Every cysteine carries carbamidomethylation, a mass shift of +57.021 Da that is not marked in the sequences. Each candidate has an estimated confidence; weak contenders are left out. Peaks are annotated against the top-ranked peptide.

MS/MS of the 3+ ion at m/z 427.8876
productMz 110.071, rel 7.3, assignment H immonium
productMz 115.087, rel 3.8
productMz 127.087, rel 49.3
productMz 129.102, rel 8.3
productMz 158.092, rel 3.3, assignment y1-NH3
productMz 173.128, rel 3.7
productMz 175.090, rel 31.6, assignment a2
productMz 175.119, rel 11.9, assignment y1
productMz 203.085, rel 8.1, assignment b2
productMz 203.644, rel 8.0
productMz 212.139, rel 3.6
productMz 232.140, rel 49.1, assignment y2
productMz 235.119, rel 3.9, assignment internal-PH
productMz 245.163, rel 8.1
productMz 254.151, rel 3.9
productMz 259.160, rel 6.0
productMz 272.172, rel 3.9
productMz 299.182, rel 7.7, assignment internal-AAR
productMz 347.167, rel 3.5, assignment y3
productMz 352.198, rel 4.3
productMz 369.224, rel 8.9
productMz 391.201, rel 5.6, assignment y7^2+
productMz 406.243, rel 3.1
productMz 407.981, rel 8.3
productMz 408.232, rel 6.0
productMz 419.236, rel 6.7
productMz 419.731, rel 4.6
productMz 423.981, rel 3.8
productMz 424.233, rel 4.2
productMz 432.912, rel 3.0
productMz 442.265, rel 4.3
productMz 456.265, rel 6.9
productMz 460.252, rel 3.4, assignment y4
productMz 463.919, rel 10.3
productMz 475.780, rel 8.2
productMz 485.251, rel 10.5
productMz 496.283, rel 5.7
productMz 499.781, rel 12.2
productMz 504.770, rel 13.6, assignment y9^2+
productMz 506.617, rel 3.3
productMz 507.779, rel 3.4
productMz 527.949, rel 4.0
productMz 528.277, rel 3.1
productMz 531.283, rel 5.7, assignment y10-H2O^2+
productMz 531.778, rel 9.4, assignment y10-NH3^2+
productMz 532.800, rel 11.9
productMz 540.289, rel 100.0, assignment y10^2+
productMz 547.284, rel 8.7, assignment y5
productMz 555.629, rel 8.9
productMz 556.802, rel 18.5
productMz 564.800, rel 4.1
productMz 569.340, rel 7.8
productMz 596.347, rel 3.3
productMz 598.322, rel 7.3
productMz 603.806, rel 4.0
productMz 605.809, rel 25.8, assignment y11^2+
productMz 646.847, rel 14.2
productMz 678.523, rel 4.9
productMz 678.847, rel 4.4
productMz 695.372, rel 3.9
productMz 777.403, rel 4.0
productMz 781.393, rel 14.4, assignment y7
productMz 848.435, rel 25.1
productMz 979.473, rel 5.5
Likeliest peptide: AMAARPHSIDGR, secure, 99%
Modified residues: none; Share of listed intensity explained: 47%; Bond coverage: 9 of 11; From protein: Heterogeneous nuclear ribonucleoproteins A2/B1 (HNRNPA2B1, P22626); Protein's organism: Homo sapiens; Residues whose order the peaks leave open: A4-R5, P6-H7

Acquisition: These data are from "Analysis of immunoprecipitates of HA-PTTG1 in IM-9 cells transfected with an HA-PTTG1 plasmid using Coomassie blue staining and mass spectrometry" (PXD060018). The sample analysed here came from Homo sapiens. Sample conditions: strain: IM-9; material: cells; genotype: overexpression of HA-PTTG1; treatment: anti-HA immunoprecipitation (bait HA-PTTG1); extract: anti-HA agarose immunoprecipitate, SDS-PAGE gel bands. For digestion, trypsin was used. Instrument: LTQ Orbitrap (fragmentation by HCD).